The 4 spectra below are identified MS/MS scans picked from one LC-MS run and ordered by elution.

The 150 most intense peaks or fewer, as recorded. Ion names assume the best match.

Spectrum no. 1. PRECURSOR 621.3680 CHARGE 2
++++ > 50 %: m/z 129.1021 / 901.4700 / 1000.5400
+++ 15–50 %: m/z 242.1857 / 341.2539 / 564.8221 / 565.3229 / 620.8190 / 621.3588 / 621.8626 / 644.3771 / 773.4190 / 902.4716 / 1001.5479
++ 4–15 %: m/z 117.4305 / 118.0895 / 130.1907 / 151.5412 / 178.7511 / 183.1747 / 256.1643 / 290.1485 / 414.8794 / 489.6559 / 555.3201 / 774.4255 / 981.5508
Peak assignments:
  242.1857 b2
  290.1485 y2
  341.2539 b3
  555.3201 y5-H2O
  564.8221 y10^2+
  565.3229 y10^2+ iso1
  621.3588 precursor^2+
  621.8626 precursor^2+ iso1
  644.3771 y6
  773.4190 y7
  774.4255 y7 iso1
  901.4700 y8
  902.4716 y8 iso1
  1000.5400 y9
  1001.5479 y9 iso1
Candidates:
1) IKVQEAGLIDR, probability 0.90
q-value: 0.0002
Stretches of unproven order: A6-I9, D10-R11

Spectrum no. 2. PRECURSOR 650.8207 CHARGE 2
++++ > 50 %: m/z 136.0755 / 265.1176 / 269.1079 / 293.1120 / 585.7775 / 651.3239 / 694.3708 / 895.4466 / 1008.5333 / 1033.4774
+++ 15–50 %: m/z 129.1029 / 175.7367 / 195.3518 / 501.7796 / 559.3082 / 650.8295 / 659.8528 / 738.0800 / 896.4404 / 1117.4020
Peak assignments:
  136.0755 imm Y
  265.1176 a2
  293.1120 b2
  694.3708 y5
  895.4466 y7
  1008.5333 y8
Candidates:
1) YEINSPYMKR, probability 0.90
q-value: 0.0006
Stretches of unproven order: Y1-E2, N4-S5, P6-R10

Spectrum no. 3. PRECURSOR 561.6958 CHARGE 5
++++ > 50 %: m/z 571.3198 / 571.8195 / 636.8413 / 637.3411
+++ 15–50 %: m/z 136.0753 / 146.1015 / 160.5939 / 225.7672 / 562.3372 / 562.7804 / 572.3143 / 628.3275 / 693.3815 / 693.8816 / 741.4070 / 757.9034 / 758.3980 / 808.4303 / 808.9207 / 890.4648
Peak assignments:
  136.0753 imm Y
  571.3198 y10^2+
  571.8195 y10^2+ iso1
  628.3275 b6
  636.8413 y11^2+
  637.3411 y11^2+ iso1
  693.3815 y12^2+
  693.8816 y12^2+ iso1
  741.4070 b7
  757.9034 y13^2+
  758.3980 y13^2+ iso1
  808.4303 y14^2+
Candidates:
1) GIKAEELVGEYTEIMPGRPTIAHHR, probability 0.90
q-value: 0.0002
Stretches of unproven order: G1-E6, V8-Y11, P16-R25

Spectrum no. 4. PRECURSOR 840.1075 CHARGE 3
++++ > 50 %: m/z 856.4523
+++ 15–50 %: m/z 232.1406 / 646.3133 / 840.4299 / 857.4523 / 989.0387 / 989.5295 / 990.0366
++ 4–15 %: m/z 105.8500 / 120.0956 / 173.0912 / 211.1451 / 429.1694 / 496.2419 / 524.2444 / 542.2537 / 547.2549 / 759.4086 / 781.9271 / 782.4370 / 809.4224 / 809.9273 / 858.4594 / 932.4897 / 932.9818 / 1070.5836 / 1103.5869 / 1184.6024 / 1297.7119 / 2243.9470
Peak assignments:
  173.0912 a2
  211.1451 internal LP
  232.1406 y2
  429.1694 b4
  524.2444 b5-H2O
  542.2537 b5
  547.2549 y5
  646.3133 y6
  759.4086 y7
  781.9271 y14^2+
  856.4523 y8
  857.4523 y8 iso1
  858.4594 y8 iso2
  932.4897 y16^2+
  989.0387 y17^2+
  1070.5836 y10
  1297.7119 y12
Candidates:
1) EANNIIWDHKLNTLPIVAEDGR, probability 0.99
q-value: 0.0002
Stretches of unproven order: E1-N4, W7-D8, H9-K10, L11-N12, T13-L14, A18-D20, G21-R22

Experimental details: In terms of species, the sample is from Eubacterium maltosivorans. Sample conditions: material: cells; medium: basal medium with 2.5 g/L peptone and 2.5 g/L yeast extract; time: late exponential phase. The protease here was trypsin. Acquisition details: instrument Orbitrap Exploris 480, fragmentation HCD.